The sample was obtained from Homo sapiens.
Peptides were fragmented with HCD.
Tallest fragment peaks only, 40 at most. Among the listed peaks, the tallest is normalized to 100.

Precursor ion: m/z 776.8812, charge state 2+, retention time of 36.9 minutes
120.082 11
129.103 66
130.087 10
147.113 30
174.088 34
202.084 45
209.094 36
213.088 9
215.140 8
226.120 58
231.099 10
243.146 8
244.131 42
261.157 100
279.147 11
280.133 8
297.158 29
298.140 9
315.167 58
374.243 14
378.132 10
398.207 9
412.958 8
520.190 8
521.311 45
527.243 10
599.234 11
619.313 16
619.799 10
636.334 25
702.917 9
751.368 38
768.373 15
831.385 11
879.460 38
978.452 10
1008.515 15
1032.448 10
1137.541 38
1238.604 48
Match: NSLTEEKDDFINK - 99%
PTMs: none; Formula: C66H105N17O26; Theoretical neutral mass: 1551.7417 Da; Matched intensity: 83%; Bonds covered: 11 of 12; Species: Homo sapiens; Neutral mass: 1551.748 Da
Peaks accounted for:
120.082: immonium F
129.103: y1-18
130.087: y1-17
147.113: y1
174.088: a2
202.084: b2
213.088: internal TE-18
215.140: internal LT
231.099: internal TE
243.146: y2-18
244.131: y2-17
261.157: y2
297.158: b3-18
298.140: b3-17
315.167: b3
374.243: y3
378.132: internal DDF
398.207: b4-18
521.311: y4
527.243: b5-18
619.313: y5-17
619.799: y10(2+)
636.334: y5
751.368: y6
768.373: precursor-17(2+)
879.460: y7
1008.515: y8
1032.448: b9
1137.541: y9
1238.604: y10